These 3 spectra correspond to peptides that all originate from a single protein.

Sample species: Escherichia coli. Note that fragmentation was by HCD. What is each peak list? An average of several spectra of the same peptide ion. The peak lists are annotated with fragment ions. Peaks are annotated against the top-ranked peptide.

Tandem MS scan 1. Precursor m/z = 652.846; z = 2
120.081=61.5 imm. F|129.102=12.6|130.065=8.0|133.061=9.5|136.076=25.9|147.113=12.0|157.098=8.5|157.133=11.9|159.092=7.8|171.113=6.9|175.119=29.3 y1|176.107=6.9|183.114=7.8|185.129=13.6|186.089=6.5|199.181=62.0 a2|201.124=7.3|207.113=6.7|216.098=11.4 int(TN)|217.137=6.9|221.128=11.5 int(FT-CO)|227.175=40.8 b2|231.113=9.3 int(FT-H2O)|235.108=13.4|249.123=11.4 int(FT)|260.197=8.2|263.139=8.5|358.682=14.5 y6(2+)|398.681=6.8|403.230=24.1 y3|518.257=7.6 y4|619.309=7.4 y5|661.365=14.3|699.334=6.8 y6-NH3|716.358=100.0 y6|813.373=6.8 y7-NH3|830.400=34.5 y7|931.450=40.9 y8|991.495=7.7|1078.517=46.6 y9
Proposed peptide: LLFTNPTDVER 0.99

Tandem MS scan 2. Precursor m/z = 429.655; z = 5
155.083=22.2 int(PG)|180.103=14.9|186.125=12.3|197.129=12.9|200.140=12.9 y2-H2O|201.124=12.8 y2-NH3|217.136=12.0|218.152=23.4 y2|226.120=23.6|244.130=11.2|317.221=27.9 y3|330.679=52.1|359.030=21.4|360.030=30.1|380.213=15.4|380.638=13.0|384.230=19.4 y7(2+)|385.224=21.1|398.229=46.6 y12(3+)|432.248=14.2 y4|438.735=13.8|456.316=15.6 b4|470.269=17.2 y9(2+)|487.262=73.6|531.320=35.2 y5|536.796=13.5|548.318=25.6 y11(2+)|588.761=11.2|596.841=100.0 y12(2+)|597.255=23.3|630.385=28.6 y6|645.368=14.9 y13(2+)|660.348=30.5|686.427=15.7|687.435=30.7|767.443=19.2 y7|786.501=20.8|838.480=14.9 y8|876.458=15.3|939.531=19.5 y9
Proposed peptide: KTLLTQVAPPGVTAHVVDVAK 0.99

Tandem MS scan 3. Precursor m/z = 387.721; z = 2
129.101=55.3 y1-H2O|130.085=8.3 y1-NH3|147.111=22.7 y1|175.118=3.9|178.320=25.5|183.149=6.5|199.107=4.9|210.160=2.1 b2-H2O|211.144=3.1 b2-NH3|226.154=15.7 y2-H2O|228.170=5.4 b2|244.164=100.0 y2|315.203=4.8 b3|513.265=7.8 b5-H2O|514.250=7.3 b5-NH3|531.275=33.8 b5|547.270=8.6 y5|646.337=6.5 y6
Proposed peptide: KVSTDPK 0.99

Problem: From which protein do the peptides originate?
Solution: PTS system mannose-specific EIIAB component (manX, P69797).

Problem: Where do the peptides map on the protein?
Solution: KTLLTQVAPPGVTAHVVDVAK (205-225), LLFTNPTDVER (242-252), KVSTDPK (305-311).

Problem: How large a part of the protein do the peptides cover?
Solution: The coverage comes to 39 of 323 residues, or 12%.